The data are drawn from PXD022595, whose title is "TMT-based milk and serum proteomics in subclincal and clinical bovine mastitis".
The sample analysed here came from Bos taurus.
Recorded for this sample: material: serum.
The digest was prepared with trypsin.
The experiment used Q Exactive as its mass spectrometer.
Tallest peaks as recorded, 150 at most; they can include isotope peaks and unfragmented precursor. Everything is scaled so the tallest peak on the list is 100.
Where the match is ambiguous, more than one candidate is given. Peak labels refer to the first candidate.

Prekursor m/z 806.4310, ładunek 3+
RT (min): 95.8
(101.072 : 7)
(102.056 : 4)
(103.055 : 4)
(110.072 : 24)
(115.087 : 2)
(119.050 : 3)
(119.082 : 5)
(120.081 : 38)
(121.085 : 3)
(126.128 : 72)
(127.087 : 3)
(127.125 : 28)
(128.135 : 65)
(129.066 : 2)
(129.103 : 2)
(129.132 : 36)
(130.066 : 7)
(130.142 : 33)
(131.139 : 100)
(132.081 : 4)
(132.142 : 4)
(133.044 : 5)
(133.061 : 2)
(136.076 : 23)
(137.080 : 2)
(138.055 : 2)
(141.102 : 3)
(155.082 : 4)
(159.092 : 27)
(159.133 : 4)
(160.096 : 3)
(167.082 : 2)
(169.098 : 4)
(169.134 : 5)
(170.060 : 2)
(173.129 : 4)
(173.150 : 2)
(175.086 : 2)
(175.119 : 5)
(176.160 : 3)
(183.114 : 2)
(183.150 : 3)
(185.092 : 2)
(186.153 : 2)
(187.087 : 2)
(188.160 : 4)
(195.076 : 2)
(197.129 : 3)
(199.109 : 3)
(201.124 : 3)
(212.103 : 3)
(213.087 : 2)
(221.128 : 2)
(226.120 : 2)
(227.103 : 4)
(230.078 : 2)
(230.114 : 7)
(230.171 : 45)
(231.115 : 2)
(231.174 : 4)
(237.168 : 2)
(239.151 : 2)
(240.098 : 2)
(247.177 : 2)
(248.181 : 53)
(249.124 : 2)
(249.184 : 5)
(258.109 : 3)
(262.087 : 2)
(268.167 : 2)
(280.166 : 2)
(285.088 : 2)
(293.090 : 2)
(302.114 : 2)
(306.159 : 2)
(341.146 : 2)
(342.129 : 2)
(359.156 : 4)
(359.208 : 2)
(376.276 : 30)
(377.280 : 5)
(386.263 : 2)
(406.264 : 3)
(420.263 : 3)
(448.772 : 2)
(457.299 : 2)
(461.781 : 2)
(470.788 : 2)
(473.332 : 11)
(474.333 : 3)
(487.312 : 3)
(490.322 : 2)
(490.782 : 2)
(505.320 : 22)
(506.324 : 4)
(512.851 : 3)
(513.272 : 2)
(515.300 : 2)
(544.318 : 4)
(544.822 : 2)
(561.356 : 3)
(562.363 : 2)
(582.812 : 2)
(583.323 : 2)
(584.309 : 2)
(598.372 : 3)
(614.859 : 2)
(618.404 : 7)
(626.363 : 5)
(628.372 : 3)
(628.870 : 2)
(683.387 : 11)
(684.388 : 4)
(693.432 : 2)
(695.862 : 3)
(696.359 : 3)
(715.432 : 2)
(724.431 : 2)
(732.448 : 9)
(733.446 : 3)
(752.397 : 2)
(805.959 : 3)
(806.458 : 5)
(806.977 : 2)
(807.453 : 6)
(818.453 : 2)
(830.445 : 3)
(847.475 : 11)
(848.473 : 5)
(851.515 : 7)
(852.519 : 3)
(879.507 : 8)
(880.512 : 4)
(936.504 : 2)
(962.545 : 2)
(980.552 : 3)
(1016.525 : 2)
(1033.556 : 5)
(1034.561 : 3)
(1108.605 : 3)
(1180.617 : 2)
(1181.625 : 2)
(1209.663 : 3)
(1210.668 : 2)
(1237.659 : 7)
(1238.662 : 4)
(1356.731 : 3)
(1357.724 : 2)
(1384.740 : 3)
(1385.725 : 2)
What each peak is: 101.072 -> immonium Q, 102.056 -> immonium E, 120.081 -> immonium F, 121.085 -> immonium F isotope, 126.128 -> reporter, 127.125 -> reporter, 128.135 -> reporter, 129.132 -> reporter, 130.142 -> reporter, 131.139 -> reporter, 132.142 -> reporter isotope, 159.092 -> immonium W, 160.096 -> immonium W isotope, 230.171 -> cleaved tag, 231.174 -> cleaved tag isotope, 239.151 -> b2-NH3, 268.167 -> LGP internal, 341.146 -> TQE-H2O internal, 359.156 -> TQE internal, 376.276 -> y1, 377.280 -> y1 isotope, 487.312 -> y2-H2O, 490.782 -> b9(2+), 505.320 -> y2, 506.324 -> y2 isotope, 598.372 -> a5, 618.404 -> y3, 626.363 -> b5, 683.387 -> b6, 684.388 -> b6 isotope, 732.448 -> y4, 733.446 -> y4 isotope, 830.445 -> y5-NH3, 847.475 -> y5, 848.473 -> y5 isotope, 851.515 -> a8, 852.519 -> a8 isotope, 879.507 -> b8, 880.512 -> b8 isotope, 962.545 -> b9-H2O, 980.552 -> b9, 1016.525 -> y6-NH3, 1033.556 -> y6, 1034.561 -> y6 isotope, 1108.605 -> b10, 1180.617 -> y7, 1181.625 -> y7 isotope, 1209.663 -> a11, 1210.668 -> a11 isotope, 1237.659 -> b11, 1238.662 -> b11 isotope, 1356.731 -> a12, 1357.724 -> a12 isotope, 1384.740 -> b12
Likeliest peptide: VREQLGPVTQEFWDNLEK[+229.1629] [99%]
Elemental formula: C106[13C]4H170N27[15N]O33 | Calculated monoisotopic mass: 2416.2590 Da | Mass error: +5.0 ppm | Backbone bonds with an ion: 12 of 17 | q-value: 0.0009 | Protein match: Apolipoprotein A-I (APOA1, P15497) | Location: 83-100 | Protein's organism: Bos taurus | Order not fixed by the main ion series: V1-L5, P7-V8